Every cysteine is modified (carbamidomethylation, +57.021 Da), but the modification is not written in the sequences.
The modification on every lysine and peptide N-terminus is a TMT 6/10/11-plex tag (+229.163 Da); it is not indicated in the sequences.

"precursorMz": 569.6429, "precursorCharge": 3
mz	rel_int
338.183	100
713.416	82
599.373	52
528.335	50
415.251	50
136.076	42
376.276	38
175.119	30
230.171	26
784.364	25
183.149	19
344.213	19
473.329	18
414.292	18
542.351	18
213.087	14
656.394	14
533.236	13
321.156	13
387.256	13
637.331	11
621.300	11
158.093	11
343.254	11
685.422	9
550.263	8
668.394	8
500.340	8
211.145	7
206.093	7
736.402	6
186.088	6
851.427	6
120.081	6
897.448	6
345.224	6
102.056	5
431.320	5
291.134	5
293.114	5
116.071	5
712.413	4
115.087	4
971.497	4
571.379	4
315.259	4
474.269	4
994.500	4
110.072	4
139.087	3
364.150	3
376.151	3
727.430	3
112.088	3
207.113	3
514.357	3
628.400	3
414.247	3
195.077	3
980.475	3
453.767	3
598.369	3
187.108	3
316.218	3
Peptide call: LAQNAEDVYEAVR [very likely, 90%]
Molecular formula: C71[13C]4H120N19[15N]O25; Matched intensity: 26%; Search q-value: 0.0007; Measured neutral mass: 1705.907 Da
Ions assigned: y1 (175.119) | y3 (345.224) | y4 (474.269) | y5 (637.331) | y6 (736.402) | y7 (851.427) | y8 (980.475) | b1 (343.254) | b2 (414.292) | b3 (542.351) | b4 (656.394) | b5 (727.430) | b7 (971.497) | y1-NH3 (158.093) | a1 (315.259) | a3 (514.357) | a4 (628.400) | internal-YEA (364.150) | imm E (102.056) | imm R-NH3 (112.088) | imm Y (136.076) | cleaved tag (230.171)

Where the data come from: The sample analysed here came from Mus musculus. Conditions of this sample: material: skeletal muscle. For digestion, trypsin was used. Measurements were performed with Q Exactive HF as the instrument.